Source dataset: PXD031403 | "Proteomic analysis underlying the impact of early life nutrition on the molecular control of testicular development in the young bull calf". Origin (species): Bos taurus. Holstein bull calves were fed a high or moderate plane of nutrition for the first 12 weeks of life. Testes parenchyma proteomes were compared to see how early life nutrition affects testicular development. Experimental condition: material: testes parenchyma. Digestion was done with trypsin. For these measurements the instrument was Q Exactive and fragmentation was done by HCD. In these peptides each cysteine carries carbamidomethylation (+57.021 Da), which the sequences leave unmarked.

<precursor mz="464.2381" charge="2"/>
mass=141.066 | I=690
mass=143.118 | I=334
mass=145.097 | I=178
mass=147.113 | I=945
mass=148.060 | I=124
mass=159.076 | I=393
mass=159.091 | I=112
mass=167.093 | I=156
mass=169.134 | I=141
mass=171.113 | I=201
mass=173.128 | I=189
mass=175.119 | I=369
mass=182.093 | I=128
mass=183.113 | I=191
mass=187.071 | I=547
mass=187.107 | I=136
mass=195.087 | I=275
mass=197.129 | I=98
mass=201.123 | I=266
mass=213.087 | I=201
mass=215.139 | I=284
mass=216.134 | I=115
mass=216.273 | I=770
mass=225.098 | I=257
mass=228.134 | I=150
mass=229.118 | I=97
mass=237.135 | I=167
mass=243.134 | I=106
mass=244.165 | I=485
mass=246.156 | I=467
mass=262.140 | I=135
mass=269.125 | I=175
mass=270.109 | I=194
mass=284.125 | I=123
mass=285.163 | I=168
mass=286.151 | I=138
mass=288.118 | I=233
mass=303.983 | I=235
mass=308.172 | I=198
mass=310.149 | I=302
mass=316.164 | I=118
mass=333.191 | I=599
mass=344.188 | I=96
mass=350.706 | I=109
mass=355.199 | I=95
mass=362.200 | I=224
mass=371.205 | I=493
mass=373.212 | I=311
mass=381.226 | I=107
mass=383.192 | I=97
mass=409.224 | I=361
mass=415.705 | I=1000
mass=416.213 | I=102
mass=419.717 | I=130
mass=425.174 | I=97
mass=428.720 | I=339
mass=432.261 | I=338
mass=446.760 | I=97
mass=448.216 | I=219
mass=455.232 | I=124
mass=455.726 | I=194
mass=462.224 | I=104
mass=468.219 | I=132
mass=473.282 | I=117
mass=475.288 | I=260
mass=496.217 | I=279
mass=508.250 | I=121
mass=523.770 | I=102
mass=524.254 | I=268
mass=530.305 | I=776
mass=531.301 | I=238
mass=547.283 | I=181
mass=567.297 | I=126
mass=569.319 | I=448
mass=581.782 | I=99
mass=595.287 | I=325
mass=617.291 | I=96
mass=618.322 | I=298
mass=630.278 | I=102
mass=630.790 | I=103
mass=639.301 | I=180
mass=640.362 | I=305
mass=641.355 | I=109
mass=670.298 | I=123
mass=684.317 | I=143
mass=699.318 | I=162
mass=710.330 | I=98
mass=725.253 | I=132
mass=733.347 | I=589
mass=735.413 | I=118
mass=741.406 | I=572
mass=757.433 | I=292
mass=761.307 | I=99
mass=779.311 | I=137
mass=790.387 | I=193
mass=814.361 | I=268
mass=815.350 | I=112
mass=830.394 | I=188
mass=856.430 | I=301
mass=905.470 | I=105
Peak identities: 147.113 = y1+, 333.191 = y2+, 741.406 = y6+, 187.071 = b2+, 371.205 = y6++, 569.319 = y4+, 159.076 = a2+, 428.720 = y7++, 432.261 = y3+, 595.287 = b6+, 640.362 = y5+, 310.149 = TAH internal, 856.430 = y7+, 496.217 = b5+, 288.118 = b3+, 362.200 = y6-H2O++, 308.172 = AHV internal, 455.726 = p-NH3++, 270.109 = b3-H2O+, 285.163 = y4++, 468.219 = a5+, 419.717 = y7-H2O++, 455.232 = p-H2O++, 316.164 = y2-NH3+, 159.091 = imm(W)
Best match: ADTAHVWK
Reliability: high, 99%
Mods: none | Mass error: +0.7 ppm | Explained intensity: 33% | Cleavages seen: 7 of 7 | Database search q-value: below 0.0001 | From protein: Prenylcysteine oxidase 1 (PCYOX1, F1N2K1) | Species: Bos taurus | Measured neutral mass: 926.462 Da | Stretches of unproven order: none